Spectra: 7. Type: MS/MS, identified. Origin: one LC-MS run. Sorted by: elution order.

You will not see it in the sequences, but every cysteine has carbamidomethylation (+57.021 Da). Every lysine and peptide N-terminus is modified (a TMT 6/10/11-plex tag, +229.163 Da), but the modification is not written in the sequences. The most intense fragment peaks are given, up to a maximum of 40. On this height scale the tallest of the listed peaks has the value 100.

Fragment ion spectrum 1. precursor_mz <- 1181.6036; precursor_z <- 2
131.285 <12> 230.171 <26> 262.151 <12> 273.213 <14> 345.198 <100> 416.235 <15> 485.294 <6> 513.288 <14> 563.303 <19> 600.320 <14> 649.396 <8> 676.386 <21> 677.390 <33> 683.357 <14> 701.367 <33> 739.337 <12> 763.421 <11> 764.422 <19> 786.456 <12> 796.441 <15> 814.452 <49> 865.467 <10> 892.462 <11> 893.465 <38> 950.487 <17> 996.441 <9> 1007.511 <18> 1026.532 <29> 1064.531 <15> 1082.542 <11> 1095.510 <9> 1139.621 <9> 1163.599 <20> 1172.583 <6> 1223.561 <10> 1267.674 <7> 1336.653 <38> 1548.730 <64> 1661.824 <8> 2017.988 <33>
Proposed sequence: DPASTLPDIQVQENFSESR
Assignment confidence: 90%
Not ruled out: n/a
Annotation: 262.15 y2, 739.34 y6, 996.44 y8, 1095.51 y9, 1223.56 y10, 1336.65 y11, 1548.73 y13, 1661.82 y14, 2017.99 y18, 345.20 b1, 513.29 b3, 600.32 b4, 701.37 b5, 814.45 b6, 1026.53 b8, 1139.62 b9, 1267.67 b10, 683.36 b5-H2O, 796.44 b6-H2O, 485.29 a3, 786.46 a6, 1172.58 prec-H2O²⁺, 230.17 tag ion

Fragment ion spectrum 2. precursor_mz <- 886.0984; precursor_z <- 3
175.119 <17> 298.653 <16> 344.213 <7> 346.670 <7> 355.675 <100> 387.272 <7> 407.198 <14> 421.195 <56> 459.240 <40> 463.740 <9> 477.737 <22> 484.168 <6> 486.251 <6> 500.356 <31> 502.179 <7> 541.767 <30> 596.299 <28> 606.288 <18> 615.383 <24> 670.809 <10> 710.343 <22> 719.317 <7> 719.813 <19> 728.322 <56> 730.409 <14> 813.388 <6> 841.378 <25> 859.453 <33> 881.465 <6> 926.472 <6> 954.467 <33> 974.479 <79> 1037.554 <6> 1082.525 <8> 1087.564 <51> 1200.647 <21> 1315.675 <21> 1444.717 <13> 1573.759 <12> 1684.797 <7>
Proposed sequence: NN[Deamidated]HNMLQEEDLIDEDDILVR isolated at M+1
Assignment confidence: 90%
Not ruled out: n/a
Annotation: 175.12 y1, 387.27 y3, 500.36 y4, 615.38 y5, 730.41 y6, 859.45 y7, 974.48 y8, 1087.56 y9, 1200.65 y10, 1315.68 y11, 1444.72 y12, 1573.76 y13, 344.21 b1, 459.24 b2, 596.30 b3, 298.65 b3²⁺, 710.34 b4, 355.68 b4²⁺, 841.38 b5, 421.20 b5²⁺, 954.47 b6, 477.74 b6²⁺, 1082.53 b7, 541.77 b7²⁺, 606.29 b8²⁺, 670.81 b9²⁺, 728.32 b10²⁺, 1684.80 y14-NH3, 346.67 b4-H2O²⁺, 719.32 b10-H2O²⁺, 719.81 b10-NH3²⁺, 813.39 a5, 926.47 a6, 502.18 int QEED

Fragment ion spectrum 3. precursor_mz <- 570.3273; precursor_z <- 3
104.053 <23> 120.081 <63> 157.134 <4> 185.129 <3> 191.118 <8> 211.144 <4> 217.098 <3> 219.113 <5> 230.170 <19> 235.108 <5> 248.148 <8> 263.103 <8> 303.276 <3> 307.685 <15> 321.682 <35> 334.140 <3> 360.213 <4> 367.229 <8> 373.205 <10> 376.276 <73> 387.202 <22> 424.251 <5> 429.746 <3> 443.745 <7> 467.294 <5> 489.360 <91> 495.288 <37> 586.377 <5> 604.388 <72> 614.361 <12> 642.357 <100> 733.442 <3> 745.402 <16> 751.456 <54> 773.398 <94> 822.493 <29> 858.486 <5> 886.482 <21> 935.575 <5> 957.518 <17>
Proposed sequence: HGAFMLAFDLK isolated at M+1
Assignment confidence: 99%
Not ruled out: n/a
Annotation: 376.28 y1, 489.36 y2, 604.39 y3, 751.46 y4, 822.49 y5, 935.58 y6, 367.23 b1, 424.25 b2, 495.29 b3, 248.15 b3²⁺, 642.36 b4, 321.68 b4²⁺, 773.40 b5, 387.20 b5²⁺, 886.48 b6, 443.75 b6²⁺, 957.52 b7, 586.38 y3-H2O, 733.44 y4-H2O, 467.29 a3, 614.36 a4, 745.40 a5, 858.49 a6, 157.13 int LA-CO, 185.13 int LA, 191.12 int AF-CO, 219.11 int AF, 235.11 int FD-CO, 263.10 int FD, 334.14 int AFD, 104.05 immonium M, 120.08 immonium F, 230.17 tag ion

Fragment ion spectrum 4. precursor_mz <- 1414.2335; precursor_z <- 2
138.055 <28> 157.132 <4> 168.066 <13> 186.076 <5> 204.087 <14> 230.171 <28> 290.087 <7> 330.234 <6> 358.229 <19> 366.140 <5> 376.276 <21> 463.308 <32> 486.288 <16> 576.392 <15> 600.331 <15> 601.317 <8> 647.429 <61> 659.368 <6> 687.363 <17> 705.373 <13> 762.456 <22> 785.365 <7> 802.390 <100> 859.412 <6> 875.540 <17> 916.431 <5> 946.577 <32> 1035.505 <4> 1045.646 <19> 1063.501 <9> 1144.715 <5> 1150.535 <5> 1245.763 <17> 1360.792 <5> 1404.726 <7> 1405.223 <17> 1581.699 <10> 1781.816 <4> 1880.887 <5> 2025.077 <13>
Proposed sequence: QQN[Deamidated]SNGGFSSTQDTVVALDALSK isolated at M+1
Assignment confidence: 90%
Not ruled out: n/a
Annotation: 376.28 y1, 463.31 y2, 576.39 y3, 647.43 y4, 762.46 y5, 875.54 y6, 946.58 y7, 1045.65 y8, 1144.72 y9, 1245.76 y10, 1360.79 y11, 2025.08 y18, 358.23 b1, 486.29 b2, 601.32 b3, 802.39 b5, 859.41 b6, 916.43 b7, 1063.50 b8, 1150.54 b9, 1581.70 b13, 1781.82 b15, 1880.89 b16, 785.37 b5-NH3, 330.23 a1, 1035.51 a8, 1404.73 prec-H2O²⁺, 1405.22 prec-NH3²⁺, 230.17 tag ion

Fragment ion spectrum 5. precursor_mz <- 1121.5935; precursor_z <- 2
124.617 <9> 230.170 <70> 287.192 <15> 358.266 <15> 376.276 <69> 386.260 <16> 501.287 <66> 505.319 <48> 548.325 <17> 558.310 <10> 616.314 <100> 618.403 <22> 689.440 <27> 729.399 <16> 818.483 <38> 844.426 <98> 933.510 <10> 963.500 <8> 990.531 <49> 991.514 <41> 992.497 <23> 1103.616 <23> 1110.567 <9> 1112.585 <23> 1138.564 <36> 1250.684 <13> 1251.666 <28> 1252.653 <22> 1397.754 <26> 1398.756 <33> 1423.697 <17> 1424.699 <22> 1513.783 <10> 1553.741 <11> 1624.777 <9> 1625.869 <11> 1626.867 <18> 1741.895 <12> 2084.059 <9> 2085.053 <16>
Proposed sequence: GVDDLDFFIGDEAIEK isolated at M+1
Assignment confidence: 90%
Not ruled out: n/a
Annotation: 376.28 y1, 505.32 y2, 618.40 y3, 689.44 y4, 818.48 y5, 933.51 y6, 990.53 y7, 1103.62 y8, 1250.68 y9, 1397.75 y10, 1625.87 y12, 287.19 b1, 386.26 b2, 501.29 b3, 616.31 b4, 729.40 b5, 844.43 b6, 1138.56 b8, 1423.70 b11, 358.27 a2, 1110.57 a8, 1112.59 prec-NH3²⁺, 230.17 tag ion, 1398.76 y10 13C, 1424.70 b11 13C, 1626.87 y12 13C

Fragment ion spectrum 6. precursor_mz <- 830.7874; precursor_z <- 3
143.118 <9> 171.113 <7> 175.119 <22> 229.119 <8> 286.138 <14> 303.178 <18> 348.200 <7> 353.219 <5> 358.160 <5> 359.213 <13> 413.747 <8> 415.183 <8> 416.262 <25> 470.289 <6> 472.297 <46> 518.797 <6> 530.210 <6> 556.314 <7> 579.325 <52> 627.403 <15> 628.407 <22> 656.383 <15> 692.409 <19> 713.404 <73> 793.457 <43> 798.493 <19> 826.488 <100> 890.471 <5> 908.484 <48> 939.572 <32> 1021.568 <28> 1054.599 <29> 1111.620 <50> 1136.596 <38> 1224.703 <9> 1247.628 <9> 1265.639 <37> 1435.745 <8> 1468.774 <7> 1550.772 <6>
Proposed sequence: ELPSGLLDGLEDLDTLYLQR isolated at M+1
Assignment confidence: 99%
Not ruled out: n/a
Annotation: 175.12 y1, 303.18 y2, 416.26 y3, 579.33 y4, 692.41 y5, 793.46 y6, 908.48 y7, 1021.57 y8, 1136.60 y9, 1265.64 y10, 1435.75 y12, 1550.77 y13, 359.21 b1, 472.30 b2, 656.38 b4, 713.40 b5, 826.49 b6, 939.57 b7, 1054.60 b8, 1111.62 b9, 1224.70 b10, 1468.77 b12, 890.47 y7-H2O, 1247.63 y10-H2O, 798.49 a6, 143.12 int GL-CO, 171.11 int GL, 229.12 int LD, 286.14 int LDG, 358.16 int LED, 415.18 int DGLE

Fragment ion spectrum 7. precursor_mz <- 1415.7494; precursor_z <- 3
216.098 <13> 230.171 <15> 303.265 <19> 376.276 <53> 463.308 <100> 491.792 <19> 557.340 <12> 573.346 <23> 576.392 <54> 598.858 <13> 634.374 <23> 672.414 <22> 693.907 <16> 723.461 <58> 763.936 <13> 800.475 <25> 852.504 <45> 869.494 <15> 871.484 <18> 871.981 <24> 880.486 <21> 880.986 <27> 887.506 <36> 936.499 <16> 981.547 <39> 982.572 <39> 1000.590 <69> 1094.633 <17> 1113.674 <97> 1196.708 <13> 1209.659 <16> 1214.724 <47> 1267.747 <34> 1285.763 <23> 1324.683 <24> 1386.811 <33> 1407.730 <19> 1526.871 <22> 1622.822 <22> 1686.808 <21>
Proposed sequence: LTEVQSIITATSANTELVLETLSQM[Oxidation]DDLEEFLSK isolated at M+2
Assignment confidence: 98%
Not ruled out: n/a
Annotation: 376.28 y1, 463.31 y2, 576.39 y3, 723.46 y4, 852.50 y5, 981.55 y6, 1094.63 y7, 1209.66 y8, 1324.68 y9, 1686.81 y12, 573.35 b3, 672.41 b4, 800.48 b5, 887.51 b6, 1000.59 b7, 1113.67 b8, 1214.72 b9, 1285.76 b10, 1386.81 b11, 1407.73 y10-CH4SO, 1622.82 y12-CH4SO, 869.49 b6-H2O, 982.57 b7-H2O, 1196.71 b9-H2O, 1267.75 b10-H2O, 1526.87 b13-H2O, 216.10 int QS, 230.17 tag ion

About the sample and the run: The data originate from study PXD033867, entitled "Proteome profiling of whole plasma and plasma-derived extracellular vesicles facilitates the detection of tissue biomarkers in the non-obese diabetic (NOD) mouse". The sample was sourced from Mus musculus. The sample: strain: NOD; fraction: HiRIEF fraction 02. The peptides result from digestion with trypsin. Precursors were fragmented using HCD; instrument: Q Exactive HF.